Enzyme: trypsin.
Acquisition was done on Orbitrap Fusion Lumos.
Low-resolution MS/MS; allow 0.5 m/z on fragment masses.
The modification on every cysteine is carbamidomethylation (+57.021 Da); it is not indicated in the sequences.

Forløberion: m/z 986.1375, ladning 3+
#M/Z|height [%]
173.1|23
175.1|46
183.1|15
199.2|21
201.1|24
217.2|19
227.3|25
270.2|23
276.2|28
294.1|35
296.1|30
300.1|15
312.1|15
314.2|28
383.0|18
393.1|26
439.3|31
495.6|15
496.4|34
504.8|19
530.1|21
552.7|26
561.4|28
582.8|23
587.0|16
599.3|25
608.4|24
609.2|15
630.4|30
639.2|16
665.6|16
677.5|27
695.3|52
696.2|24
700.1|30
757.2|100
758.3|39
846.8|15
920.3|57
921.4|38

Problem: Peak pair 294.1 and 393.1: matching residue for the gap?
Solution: Subtraction gives 99.0, which matches the residue mass of valine (V) (99.1).

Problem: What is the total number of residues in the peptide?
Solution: Length: 28 residues.

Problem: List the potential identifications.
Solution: GVHVSGASPESISSLLSEVAEYGTCYTR - almost certain

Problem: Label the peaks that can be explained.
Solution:
175.1  y1
276.2  y2
294.1  b3
300.1  y4²⁺
393.1  b4
439.3  y3
504.8  b11²⁺
561.4  b12²⁺
599.3  y4
608.4  b7
639.2  b14-H2O²⁺
695.3  b8
696.2  b8 13C
700.1  y5
757.2  y6
758.3  y6 13C
920.3  y7

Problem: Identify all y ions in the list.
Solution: y1, y2, y3, y4, y5, y6 and y7.